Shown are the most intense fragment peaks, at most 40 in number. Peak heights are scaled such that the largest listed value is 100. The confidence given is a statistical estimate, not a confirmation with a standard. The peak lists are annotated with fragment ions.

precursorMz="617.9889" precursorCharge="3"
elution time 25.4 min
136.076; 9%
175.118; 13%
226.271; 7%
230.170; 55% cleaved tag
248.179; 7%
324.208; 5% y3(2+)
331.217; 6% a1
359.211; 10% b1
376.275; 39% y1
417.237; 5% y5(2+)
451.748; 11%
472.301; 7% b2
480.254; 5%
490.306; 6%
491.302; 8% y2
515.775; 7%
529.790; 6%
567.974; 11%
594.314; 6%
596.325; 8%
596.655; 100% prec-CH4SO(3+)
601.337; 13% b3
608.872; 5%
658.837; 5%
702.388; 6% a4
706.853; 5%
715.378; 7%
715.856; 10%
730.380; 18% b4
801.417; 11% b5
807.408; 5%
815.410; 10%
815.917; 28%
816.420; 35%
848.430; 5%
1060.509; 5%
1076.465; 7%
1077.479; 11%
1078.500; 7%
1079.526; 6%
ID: (tmt)-ELEEAM(ox)AGERDK(tmt) (confidence 99%)
Formula: C71[13C]8H132N18[15N]2O28S; Theoretical neutral mass: 1850.9450 Da; Precursor error: -0.1 ppm; Matched intensity: 53%; Bond coverage: 9 of 11; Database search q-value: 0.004; Residues the ladder does not order: M6-A7, G8-E9

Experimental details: In terms of species, the sample is from Homo sapiens. Digestion was done with trypsin. Mass spectrometer: Orbitrap Fusion. Fragmentation method: HCD.